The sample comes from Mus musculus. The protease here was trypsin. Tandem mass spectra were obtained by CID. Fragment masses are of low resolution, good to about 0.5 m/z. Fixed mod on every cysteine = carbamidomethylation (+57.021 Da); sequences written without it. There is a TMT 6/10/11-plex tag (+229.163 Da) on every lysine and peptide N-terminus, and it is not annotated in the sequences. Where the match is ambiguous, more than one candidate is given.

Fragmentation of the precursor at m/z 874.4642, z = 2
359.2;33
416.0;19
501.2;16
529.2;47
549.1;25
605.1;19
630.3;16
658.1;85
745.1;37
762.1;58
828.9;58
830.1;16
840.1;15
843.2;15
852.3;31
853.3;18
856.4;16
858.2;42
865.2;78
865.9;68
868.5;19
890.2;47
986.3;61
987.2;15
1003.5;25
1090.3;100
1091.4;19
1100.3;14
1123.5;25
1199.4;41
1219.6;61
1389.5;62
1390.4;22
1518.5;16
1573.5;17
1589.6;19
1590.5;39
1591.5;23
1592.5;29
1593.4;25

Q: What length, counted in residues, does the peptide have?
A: Peptide length = 14 residues.

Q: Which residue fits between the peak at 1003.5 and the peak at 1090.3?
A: The interval measures 86.8 and matches serine (S), residue mass 87.0.

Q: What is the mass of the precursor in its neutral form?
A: 1746.914 Da, from (m/z − 1.00728) × 2.

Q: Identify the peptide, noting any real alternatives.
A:
1. EGLESLQGGVCLTR, 0.99

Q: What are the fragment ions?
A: 1090.3 is y10, 658.1 is b4, 865.2 is p-H2O(2+), 1389.5 is y13, 986.3 is b7, 762.1 is y7, 890.2 is y8, 529.2 is b3, 858.2 is b6, 1199.4 is b10, 745.1 is b5, 359.2 is b1, 549.1 is y4, 1003.5 is y9, 1390.4 is y13 M+1, 1091.4 is y10 M+1, 416.0 is b2, 1573.5 is b13, 630.3 is a4 or y5-H2O, 501.2 is a3, 840.1 is b6-H2O, 987.2 is b7 M+1, 1100.3 is b9

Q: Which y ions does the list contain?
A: y4, y7, y8, y9, y10 and y13.

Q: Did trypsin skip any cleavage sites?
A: Zero missed sites.

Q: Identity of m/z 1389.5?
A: The ion at m/z 1389.5 is y13, corresponding to the last 13 residues (GLESLQGGVCLTR), charge 1+.

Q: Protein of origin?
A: Ephrin-B3 (Efnb3, O35393), residues 146 to 159.